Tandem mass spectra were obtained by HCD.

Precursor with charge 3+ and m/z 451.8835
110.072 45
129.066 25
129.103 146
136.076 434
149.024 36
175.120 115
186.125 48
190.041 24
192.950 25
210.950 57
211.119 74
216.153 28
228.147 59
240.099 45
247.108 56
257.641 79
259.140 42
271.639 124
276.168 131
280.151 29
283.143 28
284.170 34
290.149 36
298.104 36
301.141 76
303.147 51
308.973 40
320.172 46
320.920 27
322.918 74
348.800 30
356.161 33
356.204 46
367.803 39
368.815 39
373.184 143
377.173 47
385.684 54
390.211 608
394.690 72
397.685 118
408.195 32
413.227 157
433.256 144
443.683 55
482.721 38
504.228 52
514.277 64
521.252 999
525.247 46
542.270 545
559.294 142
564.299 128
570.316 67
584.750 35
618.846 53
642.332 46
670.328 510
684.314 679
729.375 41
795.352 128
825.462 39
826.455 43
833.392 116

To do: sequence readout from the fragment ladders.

Neutral mass 1352.629 Da (precursor m/z 451.8835, 3+).

The y-ion series, read from the C-terminus, with a start of 19.018 (water plus a proton):
y1 175.120: +156.102 = R
y2 276.168: +101.048 = T
y3 390.211: +114.043 = N
y4 521.252: +131.041 = M
y5 684.314: +163.062 = Y
Remaining mass between the last y ion and MH+: 669.32 = unidentified residues

Beginning at a proton (1.007), read the b ions from the N-terminus:
b2 228.147: +227.140 = a gap, perhaps A + R, or L/I + N, or Q + V
b3 356.204: +128.057 = Q
b4 413.227: +57.023 = G
b5 542.270: +129.043 = E
b6 670.328: +128.058 = Q
b7 833.392: +163.064 = Y

These singly charged ions give only part of the sequence: [227.140 Da]QGEQYMNTR.

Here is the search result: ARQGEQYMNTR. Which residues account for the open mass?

227.140 Da is AR, whose residues add up to 227.138.
Total: 1352.626 Da calculated, 1352.629 Da from the precursor.

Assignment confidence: almost certain
Interpreted peaks:
* 521.252 = y4
* 684.314 = y5
* 390.211 = y3
* 542.270 = b5
* 670.328 = b6
* 136.076 = immonium Y
* 413.227 = b4
* 373.184 = y3-17
* 276.168 = y2
* 795.352 = y6-17
* 271.639 = b5^2
* 397.685 = y6-18^2
* 833.392 = b7
* 175.120 = y1
* 211.119 = b2-17
* 514.277 = a5
* 228.147 = b2
* 504.228 = y4-17
* 642.332 = a6
* 525.247 = b5-17
* 356.204 = b3
* 259.140 = y2-17
* 482.721 = b8^2
* 408.195 = b7-18^2